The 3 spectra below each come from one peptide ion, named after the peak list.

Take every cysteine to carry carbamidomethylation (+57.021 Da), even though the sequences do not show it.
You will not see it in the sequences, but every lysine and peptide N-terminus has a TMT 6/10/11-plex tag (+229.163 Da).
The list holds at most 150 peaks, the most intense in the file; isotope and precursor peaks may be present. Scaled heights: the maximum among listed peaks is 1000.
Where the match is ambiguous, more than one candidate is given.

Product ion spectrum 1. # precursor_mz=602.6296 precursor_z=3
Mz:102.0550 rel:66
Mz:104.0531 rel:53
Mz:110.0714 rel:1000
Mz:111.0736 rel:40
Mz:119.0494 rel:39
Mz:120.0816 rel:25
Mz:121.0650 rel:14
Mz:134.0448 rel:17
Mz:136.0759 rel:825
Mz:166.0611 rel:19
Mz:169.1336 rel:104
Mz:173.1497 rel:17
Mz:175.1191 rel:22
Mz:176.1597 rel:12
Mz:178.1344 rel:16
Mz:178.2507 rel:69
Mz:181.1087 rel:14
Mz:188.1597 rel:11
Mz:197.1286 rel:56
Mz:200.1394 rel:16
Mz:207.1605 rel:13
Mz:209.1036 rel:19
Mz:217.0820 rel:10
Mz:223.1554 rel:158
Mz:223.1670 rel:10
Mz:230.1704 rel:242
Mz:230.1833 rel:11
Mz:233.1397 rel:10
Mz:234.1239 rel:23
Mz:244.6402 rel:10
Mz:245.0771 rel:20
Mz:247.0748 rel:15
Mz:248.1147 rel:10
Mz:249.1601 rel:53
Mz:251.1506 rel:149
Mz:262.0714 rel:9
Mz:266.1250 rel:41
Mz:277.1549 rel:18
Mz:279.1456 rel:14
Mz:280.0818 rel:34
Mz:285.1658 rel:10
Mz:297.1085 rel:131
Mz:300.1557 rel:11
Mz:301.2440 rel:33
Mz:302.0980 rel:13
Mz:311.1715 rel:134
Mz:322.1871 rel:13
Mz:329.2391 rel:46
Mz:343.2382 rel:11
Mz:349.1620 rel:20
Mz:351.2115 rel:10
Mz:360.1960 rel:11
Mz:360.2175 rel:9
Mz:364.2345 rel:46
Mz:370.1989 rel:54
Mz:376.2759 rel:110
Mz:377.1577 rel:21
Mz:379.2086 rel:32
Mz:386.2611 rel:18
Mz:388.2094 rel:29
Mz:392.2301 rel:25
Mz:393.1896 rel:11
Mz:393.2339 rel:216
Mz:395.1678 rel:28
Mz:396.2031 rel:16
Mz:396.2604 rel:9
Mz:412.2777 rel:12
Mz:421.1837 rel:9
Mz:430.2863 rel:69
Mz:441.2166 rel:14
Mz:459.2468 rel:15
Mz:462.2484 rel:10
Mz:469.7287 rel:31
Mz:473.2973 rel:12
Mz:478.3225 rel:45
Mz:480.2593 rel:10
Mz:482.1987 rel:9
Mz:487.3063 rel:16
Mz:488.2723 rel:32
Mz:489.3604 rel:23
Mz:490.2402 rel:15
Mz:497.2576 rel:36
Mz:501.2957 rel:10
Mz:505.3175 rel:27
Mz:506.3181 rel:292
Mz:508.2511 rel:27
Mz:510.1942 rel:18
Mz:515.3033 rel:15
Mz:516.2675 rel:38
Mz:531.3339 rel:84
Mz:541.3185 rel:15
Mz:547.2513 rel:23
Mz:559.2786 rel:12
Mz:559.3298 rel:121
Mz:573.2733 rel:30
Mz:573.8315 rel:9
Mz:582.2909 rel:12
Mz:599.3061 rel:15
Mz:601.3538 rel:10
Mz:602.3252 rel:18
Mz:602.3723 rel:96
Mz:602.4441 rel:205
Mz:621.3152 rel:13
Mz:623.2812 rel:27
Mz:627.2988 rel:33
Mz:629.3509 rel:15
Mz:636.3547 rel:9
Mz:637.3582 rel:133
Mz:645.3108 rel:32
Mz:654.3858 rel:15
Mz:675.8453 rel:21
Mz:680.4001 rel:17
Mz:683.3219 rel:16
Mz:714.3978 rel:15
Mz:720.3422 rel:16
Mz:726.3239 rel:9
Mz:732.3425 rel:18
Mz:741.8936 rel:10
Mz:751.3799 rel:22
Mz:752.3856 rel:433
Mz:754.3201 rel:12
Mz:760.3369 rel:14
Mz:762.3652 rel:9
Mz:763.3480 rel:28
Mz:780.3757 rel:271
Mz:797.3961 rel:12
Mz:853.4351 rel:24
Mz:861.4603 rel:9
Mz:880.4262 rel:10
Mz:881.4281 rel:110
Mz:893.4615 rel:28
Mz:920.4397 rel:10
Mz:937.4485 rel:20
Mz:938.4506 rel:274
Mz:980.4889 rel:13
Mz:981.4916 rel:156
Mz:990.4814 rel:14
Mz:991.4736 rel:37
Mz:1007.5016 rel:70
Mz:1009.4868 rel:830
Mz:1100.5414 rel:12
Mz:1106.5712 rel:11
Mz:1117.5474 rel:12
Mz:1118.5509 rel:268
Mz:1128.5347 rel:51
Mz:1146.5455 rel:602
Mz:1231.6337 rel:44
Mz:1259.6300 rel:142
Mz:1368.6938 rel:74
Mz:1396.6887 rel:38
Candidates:
#1 YLMDEGAHLHIYD (prob. 99%)
Calculated mass: 1804.8657 Da | Mass error: +0.7 ppm | From protein: UDP-glucose 6-dehydrogenase (UGDH, O60701) | Protein positions: 356-368 | Neutral mass: 1804.867 Da | Specificity: one end was not made by the enzyme
Interpreted peaks: imm(E) (102.0550); imm(M) (104.0531); imm(H) (110.0714); imm(H) 13C (111.0736); y1 (134.0448); imm(Y) (136.0759); int AH-CO (181.1087); int AH (209.1036); int DE-CO (217.0820); int HL-CO (223.1554); tag ion (230.1704); int DE (245.0771); int MD (247.0748); int IY-CO (249.1601); int HL (251.1506); int GAH (266.1250); int IY (277.1549); y2 (297.1085); int DEG (302.0980); int AHL (322.1871); int LHI (364.2345); int GAHL (379.2086); int HLH (388.2094); b1 (393.2339); int EGAH (395.1678); int AHLH (459.2468); a2 (478.3225); int HLHI (501.2957); b2 (506.3181); y4 (547.2513); b9-H2O^2+ (621.3152); b3 (637.3582); b4 (752.3856); y6 (797.3961); a5 (853.4351); b5 (881.4281); b6-H2O (920.4397); b6 (938.4506); a7 (981.4916); b7-H2O (991.4736); b7 (1009.4868); a8 (1118.5509); b8-H2O (1128.5347); b8 (1146.5455); a9 (1231.6337); b9 (1259.6300); a10 (1368.6938); b10 (1396.6887)

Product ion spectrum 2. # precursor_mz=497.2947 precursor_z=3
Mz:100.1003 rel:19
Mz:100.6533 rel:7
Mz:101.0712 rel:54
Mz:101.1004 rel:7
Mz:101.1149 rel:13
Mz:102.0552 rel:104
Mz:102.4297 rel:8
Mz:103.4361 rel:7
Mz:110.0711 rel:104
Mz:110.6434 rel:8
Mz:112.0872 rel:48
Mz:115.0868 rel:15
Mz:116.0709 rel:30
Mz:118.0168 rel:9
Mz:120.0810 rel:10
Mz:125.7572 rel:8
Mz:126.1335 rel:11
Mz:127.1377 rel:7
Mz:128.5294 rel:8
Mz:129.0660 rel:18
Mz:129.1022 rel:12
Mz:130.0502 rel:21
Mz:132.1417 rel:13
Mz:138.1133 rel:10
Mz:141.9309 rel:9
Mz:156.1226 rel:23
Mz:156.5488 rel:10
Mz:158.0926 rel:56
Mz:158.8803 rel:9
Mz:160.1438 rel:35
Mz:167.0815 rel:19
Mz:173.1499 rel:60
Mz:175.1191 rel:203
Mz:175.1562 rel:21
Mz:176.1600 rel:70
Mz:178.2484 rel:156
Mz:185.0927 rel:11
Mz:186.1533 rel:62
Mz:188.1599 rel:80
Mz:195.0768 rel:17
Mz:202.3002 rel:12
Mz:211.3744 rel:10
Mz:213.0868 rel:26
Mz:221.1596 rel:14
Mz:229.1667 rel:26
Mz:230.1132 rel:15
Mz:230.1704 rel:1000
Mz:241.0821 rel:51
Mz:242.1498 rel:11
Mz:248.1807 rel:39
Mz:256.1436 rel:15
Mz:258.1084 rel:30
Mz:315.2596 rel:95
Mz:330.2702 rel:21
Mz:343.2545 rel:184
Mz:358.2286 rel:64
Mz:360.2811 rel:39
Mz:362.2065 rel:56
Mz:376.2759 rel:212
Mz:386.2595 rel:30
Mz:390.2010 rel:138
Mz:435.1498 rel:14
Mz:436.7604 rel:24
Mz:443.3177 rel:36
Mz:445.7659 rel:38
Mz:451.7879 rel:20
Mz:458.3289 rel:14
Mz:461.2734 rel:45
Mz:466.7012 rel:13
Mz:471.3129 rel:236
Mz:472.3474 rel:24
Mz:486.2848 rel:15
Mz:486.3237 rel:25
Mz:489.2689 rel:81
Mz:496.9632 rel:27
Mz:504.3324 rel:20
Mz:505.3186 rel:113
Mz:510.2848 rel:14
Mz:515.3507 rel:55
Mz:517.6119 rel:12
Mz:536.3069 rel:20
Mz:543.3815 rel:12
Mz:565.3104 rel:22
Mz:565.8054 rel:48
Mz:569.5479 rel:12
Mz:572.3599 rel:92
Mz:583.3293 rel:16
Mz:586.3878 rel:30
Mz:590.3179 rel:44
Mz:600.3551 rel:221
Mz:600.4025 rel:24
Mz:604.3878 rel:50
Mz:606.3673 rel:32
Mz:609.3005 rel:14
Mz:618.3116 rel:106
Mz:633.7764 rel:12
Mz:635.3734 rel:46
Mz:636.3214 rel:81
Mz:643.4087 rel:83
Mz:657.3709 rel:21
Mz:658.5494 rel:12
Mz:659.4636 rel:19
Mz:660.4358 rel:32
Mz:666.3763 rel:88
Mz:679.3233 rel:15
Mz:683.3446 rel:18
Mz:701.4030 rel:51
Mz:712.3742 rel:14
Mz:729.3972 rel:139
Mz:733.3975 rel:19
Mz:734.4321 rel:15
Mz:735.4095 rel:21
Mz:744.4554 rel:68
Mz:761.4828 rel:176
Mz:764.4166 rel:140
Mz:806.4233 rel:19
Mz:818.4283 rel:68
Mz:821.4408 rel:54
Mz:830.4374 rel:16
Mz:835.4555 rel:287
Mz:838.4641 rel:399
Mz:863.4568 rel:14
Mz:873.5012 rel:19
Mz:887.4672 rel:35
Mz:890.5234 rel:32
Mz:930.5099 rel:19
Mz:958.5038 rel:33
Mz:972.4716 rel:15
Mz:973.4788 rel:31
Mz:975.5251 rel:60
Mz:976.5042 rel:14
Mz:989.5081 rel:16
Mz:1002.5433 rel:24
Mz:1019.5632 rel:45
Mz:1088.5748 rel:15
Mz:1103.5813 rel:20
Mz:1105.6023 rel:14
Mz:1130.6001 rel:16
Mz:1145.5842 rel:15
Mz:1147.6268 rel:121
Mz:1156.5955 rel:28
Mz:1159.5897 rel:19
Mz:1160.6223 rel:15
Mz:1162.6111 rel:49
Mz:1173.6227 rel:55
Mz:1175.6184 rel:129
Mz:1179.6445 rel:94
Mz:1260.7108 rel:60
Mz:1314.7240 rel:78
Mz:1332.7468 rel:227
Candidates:
#1 LQEETRQK (prob. 98%)
Calculated mass: 1488.8666 Da | Mass error: -2.9 ppm | Neutral mass: 1488.862 Da | Specificity: one end was not made by the enzyme
Interpreted peaks: imm(Q) (101.0712); imm(E) (102.0552); imm(R-NH3) (112.0872); reporter (126.1335); reporter (127.1377); tag ion (230.1704); a1 (315.2596); b1 (343.2545); y1 (376.2759); y5-H2O^2+ (436.7604); a2 (443.3177); y5^2+ (445.7659); b2 (471.3129); y2-H2O (486.3237); y2 (504.3324); y6^2+ (510.2848); y7-H2O^2+ (565.3104); y7-NH3^2+ (565.8054); a3 (572.3599); b3-NH3 (583.3293); b3 (600.3551); y3-NH3 (643.4087); y3 (660.4358); a4 (701.4030); b4-NH3 (712.3742); b4 (729.3972); y4-NH3 (744.4554); y4 (761.4828); b5 (830.4374); y5-NH3 (873.5012); y5 (890.5234); y6-NH3 (1002.5433); y6 (1019.5632); y7-NH3 (1130.6001); y7 (1147.6268)

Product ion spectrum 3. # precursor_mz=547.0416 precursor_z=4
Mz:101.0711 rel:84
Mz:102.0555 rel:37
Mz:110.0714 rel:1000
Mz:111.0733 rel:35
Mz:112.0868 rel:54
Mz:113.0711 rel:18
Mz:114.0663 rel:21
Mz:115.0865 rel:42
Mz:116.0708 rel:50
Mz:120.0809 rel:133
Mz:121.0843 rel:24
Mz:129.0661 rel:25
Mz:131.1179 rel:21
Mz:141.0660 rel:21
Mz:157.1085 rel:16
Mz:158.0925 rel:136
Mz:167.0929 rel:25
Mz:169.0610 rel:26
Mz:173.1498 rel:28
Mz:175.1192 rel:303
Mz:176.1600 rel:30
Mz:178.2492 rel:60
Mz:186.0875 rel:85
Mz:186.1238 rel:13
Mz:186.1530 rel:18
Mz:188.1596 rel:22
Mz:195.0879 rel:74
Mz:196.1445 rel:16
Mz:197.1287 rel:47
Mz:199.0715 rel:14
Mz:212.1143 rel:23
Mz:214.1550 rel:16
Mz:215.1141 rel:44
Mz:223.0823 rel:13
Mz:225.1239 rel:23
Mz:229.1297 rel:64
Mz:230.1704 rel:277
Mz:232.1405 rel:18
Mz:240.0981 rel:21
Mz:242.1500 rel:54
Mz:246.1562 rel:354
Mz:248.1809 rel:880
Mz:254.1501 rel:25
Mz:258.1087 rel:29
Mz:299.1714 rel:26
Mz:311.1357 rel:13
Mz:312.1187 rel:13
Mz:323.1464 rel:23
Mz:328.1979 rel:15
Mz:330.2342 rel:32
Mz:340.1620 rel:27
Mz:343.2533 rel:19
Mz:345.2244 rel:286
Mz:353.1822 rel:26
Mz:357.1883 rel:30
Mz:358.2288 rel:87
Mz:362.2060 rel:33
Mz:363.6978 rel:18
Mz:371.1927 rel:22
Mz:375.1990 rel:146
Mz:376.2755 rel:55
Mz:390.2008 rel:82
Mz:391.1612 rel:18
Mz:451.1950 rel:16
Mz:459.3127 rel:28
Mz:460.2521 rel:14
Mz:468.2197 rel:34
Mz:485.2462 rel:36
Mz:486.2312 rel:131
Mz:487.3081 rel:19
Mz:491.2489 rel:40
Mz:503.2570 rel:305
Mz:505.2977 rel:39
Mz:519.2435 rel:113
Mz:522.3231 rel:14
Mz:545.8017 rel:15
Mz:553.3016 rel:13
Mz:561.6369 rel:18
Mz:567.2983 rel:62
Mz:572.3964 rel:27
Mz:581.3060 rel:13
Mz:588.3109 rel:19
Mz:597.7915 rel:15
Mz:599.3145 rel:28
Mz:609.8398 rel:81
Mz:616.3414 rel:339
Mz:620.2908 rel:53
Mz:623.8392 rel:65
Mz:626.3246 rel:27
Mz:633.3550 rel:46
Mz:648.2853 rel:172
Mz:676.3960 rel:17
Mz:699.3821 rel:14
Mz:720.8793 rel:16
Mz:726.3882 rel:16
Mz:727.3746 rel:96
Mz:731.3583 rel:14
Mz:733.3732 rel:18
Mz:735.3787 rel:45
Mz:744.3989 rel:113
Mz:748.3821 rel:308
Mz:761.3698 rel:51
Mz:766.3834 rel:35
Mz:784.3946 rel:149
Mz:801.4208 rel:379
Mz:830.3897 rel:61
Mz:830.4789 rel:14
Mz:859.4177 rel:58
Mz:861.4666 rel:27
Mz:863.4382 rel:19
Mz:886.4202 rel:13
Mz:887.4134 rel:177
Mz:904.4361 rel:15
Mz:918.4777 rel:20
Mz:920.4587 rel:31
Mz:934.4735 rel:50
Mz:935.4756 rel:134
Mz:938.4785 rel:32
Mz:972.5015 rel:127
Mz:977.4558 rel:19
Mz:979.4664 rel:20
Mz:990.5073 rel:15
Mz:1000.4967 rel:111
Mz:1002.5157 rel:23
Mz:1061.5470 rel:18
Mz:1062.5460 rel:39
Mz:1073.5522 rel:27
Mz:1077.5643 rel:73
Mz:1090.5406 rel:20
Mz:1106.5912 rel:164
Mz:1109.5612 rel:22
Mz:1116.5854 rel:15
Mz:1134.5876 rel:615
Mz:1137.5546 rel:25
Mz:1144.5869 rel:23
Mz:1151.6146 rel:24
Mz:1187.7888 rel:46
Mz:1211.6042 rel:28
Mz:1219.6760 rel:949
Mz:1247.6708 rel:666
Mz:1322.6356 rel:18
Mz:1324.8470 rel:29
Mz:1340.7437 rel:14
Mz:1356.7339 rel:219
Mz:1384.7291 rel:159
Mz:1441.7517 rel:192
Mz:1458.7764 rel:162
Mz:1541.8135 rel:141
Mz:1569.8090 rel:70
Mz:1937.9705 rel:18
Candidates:
#1 DVYLWGAGRHGQLAEAGR (prob. 90%)
Calculated mass: 2184.1391 Da | Mass error: -0.8 ppm | From protein: Probable E3 ubiquitin-protein ligase HERC1 (HERC1, Q15751) | Protein positions: 3998-4015 | Neutral mass: 2184.137 Da | Specificity: one end was not made by the enzyme
Interpreted peaks: imm(Q) (101.0711); imm(E) (102.0555); imm(H) (110.0714); imm(H) 13C (111.0733); imm(R-NH3) (112.0868); int GA (129.0661); y1-H2O (157.1085); y1-NH3 (158.0925); int HG-CO (167.0929); y1 (175.1192); int GQ (186.0875); int HG (195.0879); int QL-CO (214.1550); y2-NH3 (215.1141); tag ion (230.1704); y2 (232.1405); int EAG-H2O (240.0981); int QL (242.1500); int EAG (258.1087); int GQL (299.1714); int HGQ (323.1464); y7-H2O^2+ (363.6978); y5-H2O (485.2462); y5-NH3 (486.2312); y5 (503.2570); b13^3+ (561.6369); y11-H2O^2+ (567.2983); y16^3+ (581.3060); y6-NH3 (599.3145); y6 (616.3414); y7-H2O (726.3882); y7-NH3 (727.3746); y14^2+ (733.3732); y7 (744.3989); y8-NH3 (784.3946); y8 (801.4208); y9 (938.4785); b8-H2O (1073.5522); a9 (1219.6760); b9 (1247.6708); a10 (1356.7339); b10 (1384.7291); b11 (1441.7517); a12 (1541.8135); b12 (1569.8090)

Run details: This one is from Homo sapiens. The peptides come from proteins digested with trypsin. The instrument in this experiment was Q Exactive.